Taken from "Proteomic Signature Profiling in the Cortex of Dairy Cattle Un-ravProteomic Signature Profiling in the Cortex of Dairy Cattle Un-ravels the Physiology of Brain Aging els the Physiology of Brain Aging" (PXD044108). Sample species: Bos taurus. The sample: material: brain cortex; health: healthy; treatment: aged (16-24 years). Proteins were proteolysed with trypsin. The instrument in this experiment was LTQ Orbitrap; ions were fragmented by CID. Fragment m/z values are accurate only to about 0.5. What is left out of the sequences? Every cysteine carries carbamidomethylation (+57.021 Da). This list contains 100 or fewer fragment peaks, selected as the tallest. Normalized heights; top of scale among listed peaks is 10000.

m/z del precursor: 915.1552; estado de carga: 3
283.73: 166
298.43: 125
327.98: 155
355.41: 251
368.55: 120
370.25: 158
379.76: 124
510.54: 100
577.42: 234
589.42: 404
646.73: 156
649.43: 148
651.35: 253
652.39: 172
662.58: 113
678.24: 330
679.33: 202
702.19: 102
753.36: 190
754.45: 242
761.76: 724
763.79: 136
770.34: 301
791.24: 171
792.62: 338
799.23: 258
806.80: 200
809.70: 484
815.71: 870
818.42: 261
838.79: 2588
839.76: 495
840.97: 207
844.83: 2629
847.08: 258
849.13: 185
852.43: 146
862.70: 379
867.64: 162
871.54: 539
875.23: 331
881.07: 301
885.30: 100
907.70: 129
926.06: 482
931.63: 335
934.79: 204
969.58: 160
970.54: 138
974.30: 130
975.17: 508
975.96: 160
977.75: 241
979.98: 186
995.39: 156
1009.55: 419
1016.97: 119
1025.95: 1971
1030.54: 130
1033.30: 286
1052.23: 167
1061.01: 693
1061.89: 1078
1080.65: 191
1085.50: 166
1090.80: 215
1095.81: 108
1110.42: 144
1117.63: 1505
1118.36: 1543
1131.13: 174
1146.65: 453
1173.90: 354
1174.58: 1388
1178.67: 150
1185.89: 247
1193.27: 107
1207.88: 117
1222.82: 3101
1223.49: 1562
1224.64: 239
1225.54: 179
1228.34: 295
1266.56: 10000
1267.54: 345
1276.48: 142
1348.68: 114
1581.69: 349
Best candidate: LVSPLLATVTILDDDHAGIFSFQDR (99%)
Mass error: +7.6 ppm; Cleavages seen: 12 of 24; From protein: Sodium/calcium exchanger 1 (SLC8A2, E1B7D0); Residues: 507-531; Taxon: Bos taurus; Order not shown by the fragments: L1-V2, V9-T10, H16-I19, F20-R25
Labelled peaks: 1266.56 -> y23++, 1222.82 -> y22++, 844.83 -> y23+++, 838.79 -> y23-H2O+++ or y23-NH3+++, 1025.95 -> y18++, 1117.63 -> y20++, 1174.58 -> y21++, 815.71 -> y22+++, 761.76 -> y13++, 1061.01 -> y19++, 975.17 -> y17++, 589.42 -> y10++, 875.23 -> y15++, 818.42 -> y14++, 799.23 -> y6+, 977.75 -> b10-H2O+